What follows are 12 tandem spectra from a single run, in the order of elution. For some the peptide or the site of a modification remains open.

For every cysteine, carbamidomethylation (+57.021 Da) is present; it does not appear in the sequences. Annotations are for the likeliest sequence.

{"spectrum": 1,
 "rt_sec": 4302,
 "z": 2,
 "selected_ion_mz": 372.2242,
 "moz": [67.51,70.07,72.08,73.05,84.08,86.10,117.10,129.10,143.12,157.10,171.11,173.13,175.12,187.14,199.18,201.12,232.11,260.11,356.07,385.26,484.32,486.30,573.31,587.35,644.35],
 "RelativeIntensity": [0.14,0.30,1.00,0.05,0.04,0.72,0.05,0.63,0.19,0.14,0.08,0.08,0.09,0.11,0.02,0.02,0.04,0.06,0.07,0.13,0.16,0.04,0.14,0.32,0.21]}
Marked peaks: y1 +R = 175.12, y3 +IP = 385.26, y4 +T = 486.30, y5 +T = 587.35, b2 +VG = 157.10, a2 = 129.10, immonium P = 70.07, immonium V = 72.08, immonium L/I = 86.10
Sequence: VGTTIPR
Chance of being right: 50%
Next best: VGTTLPR [50%]
Observed mass: 742.434 Da

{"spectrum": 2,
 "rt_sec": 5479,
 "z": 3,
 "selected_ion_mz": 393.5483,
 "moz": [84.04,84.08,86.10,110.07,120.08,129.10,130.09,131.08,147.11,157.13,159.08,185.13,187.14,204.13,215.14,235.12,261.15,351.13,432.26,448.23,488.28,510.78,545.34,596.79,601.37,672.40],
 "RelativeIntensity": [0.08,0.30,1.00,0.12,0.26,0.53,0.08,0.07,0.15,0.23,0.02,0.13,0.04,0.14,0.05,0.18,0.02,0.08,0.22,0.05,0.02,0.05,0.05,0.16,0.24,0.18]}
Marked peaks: y1 +K = 147.11, y2 +G = 204.13, y3 +G = 261.15, y3^2 = 131.08, y10^2 = 510.78, b2 +TG = 159.08, y1-H2O = 129.10, y1-NH3 = 130.09, immonium Q-NH3 = 84.04, immonium K-NH3 = 84.08, immonium L/I = 86.10
Sequence: TGYAGQRALGGK
Chance of being right: 90%
Next best: none
Elemental formula: C50H83N17O16
Source protein: Zn-dependent hydrolase (B8W72_15750, A0A1Y3L025)
Observed mass: 1177.623 Da

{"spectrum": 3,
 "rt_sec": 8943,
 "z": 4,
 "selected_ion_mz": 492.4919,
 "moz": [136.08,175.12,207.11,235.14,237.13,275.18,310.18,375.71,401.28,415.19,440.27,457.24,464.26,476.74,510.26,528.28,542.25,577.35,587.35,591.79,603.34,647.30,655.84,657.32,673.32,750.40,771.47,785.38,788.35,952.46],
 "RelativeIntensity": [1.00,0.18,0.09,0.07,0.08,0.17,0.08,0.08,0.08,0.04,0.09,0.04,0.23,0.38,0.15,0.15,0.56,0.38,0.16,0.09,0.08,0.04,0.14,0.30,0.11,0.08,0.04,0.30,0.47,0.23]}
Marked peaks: y1 +R = 175.12, y3 +HK = 440.27, y4 +Y = 603.34, y5 +F = 750.40, y5^2 = 375.71, y7 +SD = 952.46, y7^2 = 476.74, y8^2 +M = 542.25, y9^2 +V = 591.79, b3 +ERE = 415.19, b4 +L = 528.28, b5 +E = 657.32, b6 +Q = 785.38, y10-NH3^2 = 647.30, b4-H2O = 510.26, immonium Y = 136.08
Sequence: ERELEQVMSDFYHKR
Chance of being right: 99%
Next best: none
Elemental formula: C85H131N25O27S
Source protein: Transcription-repair-coupling factor (mfd, Q88KZ1)
Observed mass: 1965.938 Da
Another precursor seems to contribute: IVHNLLDTDFYK (3+, m/z 493.26): y2 = 310.18, y3 = 457.24, b4 = 464.26, b5 = 577.35, y5 = 673.32, y6 = 788.35

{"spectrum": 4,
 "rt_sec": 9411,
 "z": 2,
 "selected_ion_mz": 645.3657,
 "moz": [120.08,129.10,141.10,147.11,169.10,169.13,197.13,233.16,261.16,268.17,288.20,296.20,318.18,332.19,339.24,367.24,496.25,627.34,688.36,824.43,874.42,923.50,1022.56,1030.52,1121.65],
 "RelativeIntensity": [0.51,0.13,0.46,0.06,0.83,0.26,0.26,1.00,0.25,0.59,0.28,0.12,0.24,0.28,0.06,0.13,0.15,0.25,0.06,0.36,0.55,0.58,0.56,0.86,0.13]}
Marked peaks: y1 +K = 147.11, y3 +WY = 496.25, y6 +SQI = 824.43, y7 +V = 923.50, y8 +V = 1022.56, b2 +AP = 169.10, b3 +V = 268.17, b4 +V = 367.24, y1-H2O = 129.10, a2 = 141.10, a4 = 339.24, int(PV-CO) = 169.13, int(PV) = 197.13, int(PVV) = 296.20
Sequence: APVVVSQIWYK
Chance of being right: 99%
Next best: none
Elemental formula: C63H96N14O15
Source protein: Processin peptidase (PP_5112, Q88CR8)
Observed mass: 1288.717 Da

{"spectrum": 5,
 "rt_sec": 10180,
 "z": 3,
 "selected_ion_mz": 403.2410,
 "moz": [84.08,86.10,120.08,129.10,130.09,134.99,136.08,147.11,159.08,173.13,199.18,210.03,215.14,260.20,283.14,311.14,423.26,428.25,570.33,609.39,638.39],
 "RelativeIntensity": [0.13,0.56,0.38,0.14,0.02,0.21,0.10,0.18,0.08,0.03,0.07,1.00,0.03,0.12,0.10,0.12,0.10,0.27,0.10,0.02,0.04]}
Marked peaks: y1 +K = 147.11, y2 +L = 260.20, y3 +Y = 423.26, y4 +F = 570.33, b4 = 428.25, b6 +PL = 638.39, y1-H2O = 129.10, y1-NH3 = 130.09, int(FY-CO) = 283.14, int(FY) = 311.14, immonium K-NH3 = 84.08, immonium L/I = 86.10, immonium F = 120.08, immonium Y = 136.08
Sequence: DKALPLFYLK
Chance of being right: 99%
Next best: none
Elemental formula: C60H94N12O14
Source protein: Chemotaxis protein CheA (cheA, Q88EW4)
Observed mass: 1206.701 Da

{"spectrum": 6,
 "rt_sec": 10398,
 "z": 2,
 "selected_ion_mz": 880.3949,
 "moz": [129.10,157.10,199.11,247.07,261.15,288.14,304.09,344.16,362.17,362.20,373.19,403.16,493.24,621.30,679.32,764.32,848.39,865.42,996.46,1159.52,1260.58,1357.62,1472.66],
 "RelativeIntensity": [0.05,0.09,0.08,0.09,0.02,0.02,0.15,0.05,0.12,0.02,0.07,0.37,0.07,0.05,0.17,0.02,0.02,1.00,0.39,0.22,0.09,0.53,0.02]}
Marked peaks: y2 +NK = 261.15, y3 +T = 362.20, y4 +M = 493.24, y5 +Q = 621.30, y7 +PF = 865.42, y8 +M = 996.46, y9 +Y = 1159.52, y10 +T = 1260.58, y11 +P = 1357.62, y11^2 = 679.32, y12 +D = 1472.66, b2 +VG = 157.10, b3 +M = 288.14, b4 +D = 403.16, b7 +PTY = 764.32, y7-NH3 = 848.39, a2 = 129.10, int(PT) = 199.11, int(MD) = 247.07, int(GMD) = 304.09, int(PTY-H2O) = 344.16, int(PTY) = 362.17, int(PFQ) = 373.19
Sequence: VGMDPTYMPFQMTNK
Chance of being right: 99%
Next best: none
Elemental formula: C77H118N18O23S3
Source protein: Amino acid ABC transporter, periplasmic amino acid-binding protein (PP_5024, Q88D05)
Observed mass: 1758.775 Da

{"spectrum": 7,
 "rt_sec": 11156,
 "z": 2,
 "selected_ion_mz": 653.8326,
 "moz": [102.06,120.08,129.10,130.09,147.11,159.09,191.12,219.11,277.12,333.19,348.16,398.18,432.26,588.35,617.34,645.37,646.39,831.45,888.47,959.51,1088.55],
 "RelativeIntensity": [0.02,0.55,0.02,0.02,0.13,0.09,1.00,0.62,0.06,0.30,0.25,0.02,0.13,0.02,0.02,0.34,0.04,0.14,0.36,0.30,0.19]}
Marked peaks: y1 +K = 147.11, y2 +W = 333.19, y3 +V = 432.26, y5 +GV = 588.35, y6 +G = 645.37, y7 +W = 831.45, y8 +G = 888.47, y9 +A = 959.51, y10 +E = 1088.55, b2 +AF = 219.11, b3 +E = 348.16, y1-H2O = 129.10, y1-NH3 = 130.09, a2 = 191.12, int(FE) = 277.12, immonium E = 102.06, immonium F = 120.08, immonium W = 159.09
Sequence: AFEAGWGGVVWK
Chance of being right: 99%
Next best: none
Elemental formula: C64H87N15O15
Source protein: dihydrouracil dehydrogenase (NAD(+)) (pydA, Q88FQ0)
Observed mass: 1305.651 Da

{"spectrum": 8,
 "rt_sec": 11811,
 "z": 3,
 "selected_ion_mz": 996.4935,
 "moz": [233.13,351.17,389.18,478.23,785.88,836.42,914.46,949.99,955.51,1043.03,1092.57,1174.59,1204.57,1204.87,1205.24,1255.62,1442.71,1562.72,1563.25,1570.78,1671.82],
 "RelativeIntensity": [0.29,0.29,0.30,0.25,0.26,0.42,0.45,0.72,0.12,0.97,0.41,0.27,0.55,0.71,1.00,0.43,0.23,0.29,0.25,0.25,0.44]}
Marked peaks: y14 = 1442.71, y16 +GA = 1570.78, y16^2 = 785.88, y17 +T = 1671.82, y17^2 = 836.42, y19^2 +GV = 914.46, y20^2 +A = 949.99, y22^2 +SV = 1043.03, y23^2 +V = 1092.57, y25^2 +YY = 1255.62, b5 = 478.23
Sequence: SSGFVYYVSVAGVTGAGSATTEHVTEAIAR
Chance of being right: 90%
Next best: none
Elemental formula: C131H203N35O45
Source protein: Tryptophan synthase alpha chain (trpA, Q88RP7)
Observed mass: 2986.459 Da

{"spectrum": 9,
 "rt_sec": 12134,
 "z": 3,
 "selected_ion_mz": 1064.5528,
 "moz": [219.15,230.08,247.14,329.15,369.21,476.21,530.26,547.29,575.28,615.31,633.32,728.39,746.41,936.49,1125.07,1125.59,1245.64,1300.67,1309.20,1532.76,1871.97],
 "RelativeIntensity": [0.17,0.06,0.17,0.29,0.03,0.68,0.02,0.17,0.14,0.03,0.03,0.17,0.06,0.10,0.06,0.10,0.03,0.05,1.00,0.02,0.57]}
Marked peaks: y11 = 1245.64, y14 +SSI = 1532.76, y17 +PEI = 1871.97, y17^2 = 936.49, y20^2 +YTI = 1125.07, y24^2 = 1309.20, b2 +FV = 247.14, b4 +ND = 476.21, b5 +V = 575.28, y24-NH3^2 = 1300.67, a2 = 219.15, a5 = 547.29, int(ND) = 230.08, int(VND) = 329.15, int(PTGI) = 369.21, int(PTGIYT) = 633.32
Sequence: FVNDVPTGIYTIPEISSIGKNEQELTQAK
Chance of being right: 90%
Next best: none
Elemental formula: C142H227N35O48
Source protein: Soluble pyridine nucleotide transhydrogenase (sthA, Q88KY8)
Observed mass: 3190.637 Da

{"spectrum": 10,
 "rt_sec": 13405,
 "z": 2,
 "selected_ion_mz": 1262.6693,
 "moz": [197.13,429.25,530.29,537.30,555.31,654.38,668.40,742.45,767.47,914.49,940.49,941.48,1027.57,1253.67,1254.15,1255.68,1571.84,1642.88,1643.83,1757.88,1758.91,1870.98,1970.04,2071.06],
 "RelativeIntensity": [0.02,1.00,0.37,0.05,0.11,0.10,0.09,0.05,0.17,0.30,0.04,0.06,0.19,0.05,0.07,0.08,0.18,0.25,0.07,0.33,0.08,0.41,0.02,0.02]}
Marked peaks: y4 = 429.25, y5 +T = 530.29, y7 +LV = 742.45, y9 +GD = 914.49, y10 +I = 1027.57, y12 +EV = 1255.68, y15 +STQ = 1571.84, y16 +A = 1642.88, y17 +D = 1757.88, y18 +I = 1870.98, y19 +V = 1970.04, y20 +T = 2071.06, b2 +VP = 197.13, b6 = 555.31, b7 +V = 654.38, b8 +I = 767.47, b6-H2O = 537.30, precursor-H2O^2 = 1253.67, precursor-NH3^2 = 1254.15
Sequence: VPVGTTVIDASTQEVIGDLVTPGQK
Chance of being right: 90%
Next best: none
Elemental formula: C110H186N28O39
Source protein: GTPase Obg (obg, Q88Q08)
Observed mass: 2523.324 Da

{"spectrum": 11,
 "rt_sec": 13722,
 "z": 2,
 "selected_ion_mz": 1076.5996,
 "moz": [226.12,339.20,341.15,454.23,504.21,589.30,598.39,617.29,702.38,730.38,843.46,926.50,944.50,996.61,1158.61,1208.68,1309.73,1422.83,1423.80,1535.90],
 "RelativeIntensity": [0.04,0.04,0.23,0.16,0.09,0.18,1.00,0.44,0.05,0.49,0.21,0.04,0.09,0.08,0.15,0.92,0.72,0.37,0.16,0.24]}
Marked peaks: y5 = 598.39, y9 = 996.61, y11 +PD = 1208.68, y12 +T = 1309.73, y13 +I = 1422.83, y14 +L = 1535.90, b4 = 454.23, b5 +Y = 617.29, b6 +L = 730.38, b7 +I = 843.46, b8 +T = 944.50, b8-H2O = 926.50, a5 = 589.30, a6 = 702.38, int(PQ) = 226.12, int(PQL) = 339.20, int(PDQ) = 341.15
Sequence: LPDQYLITPDGLEVPQLLK
Chance of being right: 90%
Next best: none
Elemental formula: C100H162N22O30
Source protein: 8-oxo-dGTP diphosphatase (PP_1348, Q88N67)
Observed mass: 2151.185 Da

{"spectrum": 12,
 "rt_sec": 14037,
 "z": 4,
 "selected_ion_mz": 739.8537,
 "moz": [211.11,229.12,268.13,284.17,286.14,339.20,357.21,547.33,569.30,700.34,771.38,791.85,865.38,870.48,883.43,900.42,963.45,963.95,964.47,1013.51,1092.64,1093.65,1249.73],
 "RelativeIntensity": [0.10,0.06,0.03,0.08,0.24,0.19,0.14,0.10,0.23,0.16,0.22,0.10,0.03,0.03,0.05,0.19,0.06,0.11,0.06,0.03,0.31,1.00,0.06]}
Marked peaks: y2 +HK = 284.17, y5 +GVE = 569.30, y6 +M = 700.34, y7 +A = 771.38, y8 +E = 900.42, y9 +L = 1013.51, b15^2 = 791.85, b16^2 +F = 865.38, b18-H2O^2 = 963.45, int(GVE-H2O) = 268.13, int(GVE) = 286.14, b18-H2O^2 iso1 = 963.95
Sequence: VPAMFGGPWDAHGQMFLTLEAMGVEHK
Chance of being right: 90%
Next best: none
Elemental formula: C134H198N34O36S3
Source protein: Thiol:disulfide interchange protein (dsbA, Q88RK2)
Observed mass: 2955.386 Da

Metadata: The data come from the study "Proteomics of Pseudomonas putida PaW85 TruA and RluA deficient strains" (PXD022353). Source species: Pseudomonas putida KT2440. Experimental condition: strain: PaW85 (KT2440 isogenic); material: whole cells; genotype: truA deletion; medium: M9 glucose + casamino acids; time: mid-log phase. For digestion, trypsin was used. Which instrument? LTQ Orbitrap XL.